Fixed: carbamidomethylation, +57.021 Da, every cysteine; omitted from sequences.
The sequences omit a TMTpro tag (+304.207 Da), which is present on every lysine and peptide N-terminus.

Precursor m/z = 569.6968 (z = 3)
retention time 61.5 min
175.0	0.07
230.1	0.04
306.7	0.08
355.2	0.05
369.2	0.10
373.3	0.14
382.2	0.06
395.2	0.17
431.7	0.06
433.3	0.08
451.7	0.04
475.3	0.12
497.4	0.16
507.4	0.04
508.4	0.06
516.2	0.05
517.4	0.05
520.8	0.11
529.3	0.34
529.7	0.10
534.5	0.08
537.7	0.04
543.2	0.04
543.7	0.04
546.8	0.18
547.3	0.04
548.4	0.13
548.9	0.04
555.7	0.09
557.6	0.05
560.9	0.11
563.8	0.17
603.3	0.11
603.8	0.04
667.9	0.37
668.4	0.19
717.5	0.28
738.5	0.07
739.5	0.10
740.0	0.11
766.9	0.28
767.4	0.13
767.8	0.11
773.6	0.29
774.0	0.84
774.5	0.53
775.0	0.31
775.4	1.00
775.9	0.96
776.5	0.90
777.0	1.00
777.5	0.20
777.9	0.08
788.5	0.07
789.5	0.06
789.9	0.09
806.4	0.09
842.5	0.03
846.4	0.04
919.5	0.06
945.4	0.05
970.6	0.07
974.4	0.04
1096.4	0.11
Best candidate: KQQVLEVVR (highly likely)
Modifications: only the fixed ones
Elemental formula: C64[13C]14H137N17[15N]4O20
Theoretical neutral mass: 1706.0700 Da
Share of listed intensity explained: 18%
Bond coverage: 8 of 8
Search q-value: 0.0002
Organism: Streptomyces formicae
Residues whose order the peaks leave open: none
Interpreted peaks: y1 = 175.0, y3-H2O = 355.2, b1 2+ = 369.2, y3 = 373.3, b2 2+ = 433.3, b3 2+ = 497.4, b4 2+ = 546.8, prec-H2O 3+ = 563.8, b5 2+ = 603.3, b6 2+ = 667.9, b7 2+ = 717.5, b8 2+ = 766.9, y7 = 842.5, y8 = 970.6

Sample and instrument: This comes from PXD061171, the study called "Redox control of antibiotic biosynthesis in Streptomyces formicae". The sample comes from Streptomyces formicae. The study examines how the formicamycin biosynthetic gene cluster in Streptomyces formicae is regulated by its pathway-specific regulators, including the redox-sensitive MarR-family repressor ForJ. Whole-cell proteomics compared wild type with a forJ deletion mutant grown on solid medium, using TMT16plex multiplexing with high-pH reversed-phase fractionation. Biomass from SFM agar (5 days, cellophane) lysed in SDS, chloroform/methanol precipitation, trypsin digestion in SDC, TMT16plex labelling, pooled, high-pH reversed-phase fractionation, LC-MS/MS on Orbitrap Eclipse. Recorded for this sample: material: whole-cell biomass; medium: SFM agar; time: 5 days growth. The proteins were cleaved with trypsin. Spectra were recorded on Orbitrap Eclipse using CID fragmentation. MS2 resolution: low (0.5 m/z tolerance).